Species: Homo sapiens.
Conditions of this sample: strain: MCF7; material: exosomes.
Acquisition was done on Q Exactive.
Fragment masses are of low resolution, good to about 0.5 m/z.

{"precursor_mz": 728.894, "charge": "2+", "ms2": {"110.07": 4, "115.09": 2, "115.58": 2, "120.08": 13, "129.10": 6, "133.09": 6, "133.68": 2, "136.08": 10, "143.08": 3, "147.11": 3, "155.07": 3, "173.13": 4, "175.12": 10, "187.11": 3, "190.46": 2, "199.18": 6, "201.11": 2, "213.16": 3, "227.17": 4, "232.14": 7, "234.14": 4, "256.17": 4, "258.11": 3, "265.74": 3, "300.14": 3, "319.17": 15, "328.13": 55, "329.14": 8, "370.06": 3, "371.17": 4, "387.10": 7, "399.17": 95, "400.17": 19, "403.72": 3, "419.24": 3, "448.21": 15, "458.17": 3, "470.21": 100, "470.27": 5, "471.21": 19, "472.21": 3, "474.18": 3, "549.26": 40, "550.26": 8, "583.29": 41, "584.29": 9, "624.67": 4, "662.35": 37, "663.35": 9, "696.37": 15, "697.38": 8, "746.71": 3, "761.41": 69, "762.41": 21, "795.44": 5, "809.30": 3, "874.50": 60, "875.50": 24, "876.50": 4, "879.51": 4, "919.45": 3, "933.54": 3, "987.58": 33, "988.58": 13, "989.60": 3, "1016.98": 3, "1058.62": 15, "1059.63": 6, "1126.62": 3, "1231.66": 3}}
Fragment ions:
110.07,immonium H
175.12,y1
232.14,y2
399.17,y3
400.17,y3 isotope
470.21,b4
583.29,b5
584.29,b5 isotope
696.37,b6
697.38,b6 isotope
761.41,y6
762.41,y6 isotope
874.50,y7
875.50,y7 isotope
987.58,y8
988.58,y8 isotope
1058.62,b9
1059.63,b9 isotope
1126.62,y9-NH3
Assignment: [Acetyl]-ITGRLIHPKS[Phospho]GR (98%)
Elemental formula: C60H106N21O19P
Calculated monoisotopic mass: 1455.7711 Da
Share of listed intensity explained: 60%